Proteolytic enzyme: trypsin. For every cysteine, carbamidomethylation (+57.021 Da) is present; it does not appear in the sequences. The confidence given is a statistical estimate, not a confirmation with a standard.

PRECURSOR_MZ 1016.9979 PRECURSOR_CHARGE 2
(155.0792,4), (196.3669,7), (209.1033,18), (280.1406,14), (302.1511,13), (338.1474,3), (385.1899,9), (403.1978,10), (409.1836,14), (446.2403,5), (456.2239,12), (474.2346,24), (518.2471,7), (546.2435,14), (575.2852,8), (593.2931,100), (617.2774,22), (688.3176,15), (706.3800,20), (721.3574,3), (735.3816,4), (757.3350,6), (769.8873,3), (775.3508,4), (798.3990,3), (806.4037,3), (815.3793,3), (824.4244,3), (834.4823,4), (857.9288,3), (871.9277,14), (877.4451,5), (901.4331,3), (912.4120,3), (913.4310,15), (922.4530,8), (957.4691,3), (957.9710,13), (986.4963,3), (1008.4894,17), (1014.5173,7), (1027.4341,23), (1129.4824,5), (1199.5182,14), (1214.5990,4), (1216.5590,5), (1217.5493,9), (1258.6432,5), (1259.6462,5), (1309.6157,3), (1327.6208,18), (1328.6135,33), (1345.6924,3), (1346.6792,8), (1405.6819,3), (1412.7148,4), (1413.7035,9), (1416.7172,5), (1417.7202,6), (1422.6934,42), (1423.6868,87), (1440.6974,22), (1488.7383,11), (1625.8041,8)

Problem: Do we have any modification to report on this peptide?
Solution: No, nothing to report.

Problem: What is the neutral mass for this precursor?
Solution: (m/z − 1.00728) × 2 = 2031.981 Da.

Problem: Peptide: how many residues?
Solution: 20 amino acid residues.

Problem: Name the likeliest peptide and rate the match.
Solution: AHAEHAASHDTAKLPGFTAT
Confidence: 0.99

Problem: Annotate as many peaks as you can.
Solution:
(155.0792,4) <unknown>, (196.3669,7) <unknown>, (209.1033,18) <b2>, (280.1406,14) <b3>, (302.1511,13) <int(PGF)>, (338.1474,3) <int(HAE)>, (385.1899,9) <unknown>, (403.1978,10) <int(PGFT)>, (409.1836,14) <b4>, (446.2403,5) <unknown>, (456.2239,12) <unknown>, (474.2346,24) <int(PGFTA)>, (518.2471,7) <a5>, (546.2435,14) <b5>, (575.2852,8) <y6-18>, (593.2931,100) <y6>, (617.2774,22) <b6>, (688.3176,15) <b7>, (706.3800,20) <y7>, (721.3574,3) <unknown>, (735.3816,4) <y15-18^2>, (757.3350,6) <b8-18>, (769.8873,3) <unknown>, (775.3508,4) <b8>, (798.3990,3) <unknown>, (806.4037,3) <unknown>, (815.3793,3) <unknown>, (824.4244,3) <unknown>, (834.4823,4) <y8>, (857.9288,3) <unknown>, (871.9277,14) <unknown>, (877.4451,5) <unknown>, (901.4331,3) <unknown>, (912.4120,3) <b9>, (913.4310,15) <b18-17^2>, (922.4530,8) <unknown>, (957.4691,3) <b19^2>, (957.9710,13) <unknown>, (986.4963,3) <unknown>, (1008.4894,17) <precursor-17^2>, (1014.5173,7) <unknown>, (1027.4341,23) <b10>, (1129.4824,5) <unknown>, (1199.5182,14) <b12>, (1214.5990,4) <unknown>, (1216.5590,5) <unknown>, (1217.5493,9) <unknown>, (1258.6432,5) <y12>, (1259.6462,5) <y12+i>, (1309.6157,3) <b13-18>, (1327.6208,18) <b13>, (1328.6135,33) <unknown>, (1345.6924,3) <y13>, (1346.6792,8) <unknown>, (1405.6819,3) <unknown>, (1412.7148,4) <a14>, (1413.7035,9) <unknown>, (1416.7172,5) <y14>, (1417.7202,6) <y14+i>, (1422.6934,42) <b14-18>, (1423.6868,87) <b14-17>, (1440.6974,22) <b14>, (1488.7383,11) <unknown>, (1625.8041,8) <unknown>

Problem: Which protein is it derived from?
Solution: CsbD-like domain-containing protein (SMACR_07519, A0A8S8ZYG0), residues 44 to 63.

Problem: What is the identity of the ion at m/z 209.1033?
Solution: The ion b2 gives the peak at m/z 209.1033; it corresponds to the first 2 residues (AH), charge 1+.

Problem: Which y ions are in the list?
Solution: y6, y7, y8, y12, y13 and y14.